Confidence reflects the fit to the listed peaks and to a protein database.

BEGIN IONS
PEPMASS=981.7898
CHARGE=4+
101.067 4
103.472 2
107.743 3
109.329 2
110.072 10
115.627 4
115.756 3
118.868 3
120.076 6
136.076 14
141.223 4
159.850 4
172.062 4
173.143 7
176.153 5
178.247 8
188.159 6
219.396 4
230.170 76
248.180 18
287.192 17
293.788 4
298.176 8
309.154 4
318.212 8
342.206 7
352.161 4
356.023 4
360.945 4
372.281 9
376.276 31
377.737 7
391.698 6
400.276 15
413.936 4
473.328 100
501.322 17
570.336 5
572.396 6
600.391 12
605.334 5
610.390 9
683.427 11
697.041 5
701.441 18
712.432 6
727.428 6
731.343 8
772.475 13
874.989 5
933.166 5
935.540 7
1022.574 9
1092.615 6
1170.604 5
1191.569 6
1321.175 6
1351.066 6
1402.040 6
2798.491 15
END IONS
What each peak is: {"376.276": "y1", "473.328": "y2", "287.192": "b1", "400.276": "b2", "501.322": "b3", "600.391": "b4", "701.441": "b5", "772.475": "b6", "935.540": "b7", "1022.574": "b8", "933.166": "b22³⁺", "683.427": "b5-H2O", "372.281": "a2", "572.396": "a4", "298.176": "int(SPL)", "712.432": "int(PWAK(tmt))", "136.076": "immonium Y", "230.170": "tag ion"}
Match: (tmt)-GITVTAYSPLGSPDRPWAK(tmt)PEDPSLLEDPK(tmt)
Certainty: 90%
Formula: C170[13C]12H286N39[15N]3O53
Calculated mass: 3923.1289 Da
Precursor error: +0.3 ppm
Matched intensity: 61%
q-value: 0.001
Observed mass: 3923.130 Da
Order not fixed by the main ion series: P9-D22, P23-D28

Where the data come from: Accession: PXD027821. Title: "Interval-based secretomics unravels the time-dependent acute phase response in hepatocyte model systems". Sample species: Homo sapiens. The study measures time-resolved protein secretion of the hepatocyte cell lines HepG2 and HepaRG after acute-phase stimulation with IL1b or IL6, using short serum-free collection windows over several days. It also tests ADAM and matrix metalloprotease inhibitors, such as TAPI-0, for their effect on cell surface shedding. Samples were multiplexed with TMT labels. Sample conditions: material: secretome (cell culture supernatant). Peptides were produced with trypsin as the protease. The peptides were measured on Q Exactive.